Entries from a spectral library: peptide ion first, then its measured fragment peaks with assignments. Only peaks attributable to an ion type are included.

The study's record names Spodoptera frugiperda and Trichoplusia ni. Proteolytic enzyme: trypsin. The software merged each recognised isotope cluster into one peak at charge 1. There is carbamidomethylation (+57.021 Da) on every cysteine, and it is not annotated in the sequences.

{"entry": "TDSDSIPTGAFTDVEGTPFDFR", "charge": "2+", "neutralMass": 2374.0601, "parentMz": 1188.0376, "mz_array": [203.066, 217.082, 272.088, 290.098, 304.114, 322.188, 327.167, 385.172, 419.144, 488.161, 506.172, 601.249, 681.337, 839.407, 968.445, 1067.519, 1182.546, 1283.605, 1430.665, 1558.721], "intensity_array": [103, 131, 137, 78, 76, 999, 188, 58, 130, 319, 193, 137, 398, 364, 228, 380, 144, 129, 470, 60], "ann": ["internal DS", "b2", "internal SDS-H2O", "internal SDS", "b3", "y2", "internal PTGA", "internal EGTP", "b4", "b5-H2O", "b5", "b6-H2O", "y5", "y7", "y8", "y9", "y10", "y11", "y12", "y14"]}
Match confidence: confident

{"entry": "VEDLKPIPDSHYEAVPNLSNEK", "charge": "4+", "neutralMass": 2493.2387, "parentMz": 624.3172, "mz_array": [129.102, 147.113, 173.092, 201.088, 201.124, 212.103, 229.119, 344.145, 429.235, 457.233, 477.230, 590.316, 687.330, 704.358, 729.285, 784.387, 797.888, 801.411, 847.435, 1007.538, 1203.641, 1231.637, 1394.708, 1523.739], "intensity_array": [357, 60, 144, 214, 204, 183, 157, 348, 127, 138, 475, 230, 72, 493, 56, 470, 614, 666, 68, 69, 184, 127, 124, 999], "ann": ["y1-H2O", "y1", "internal EA-CO", "internal EA", "a2", "internal PN", "b2", "b3", "a4", "b4", "y4", "y5", "y6-NH3", "y6", "internal PDSHYE", "y7-NH3", "b14++", "y7", "b15++", "b9", "a11", "b11", "b12", "b13"]}
Match confidence: confident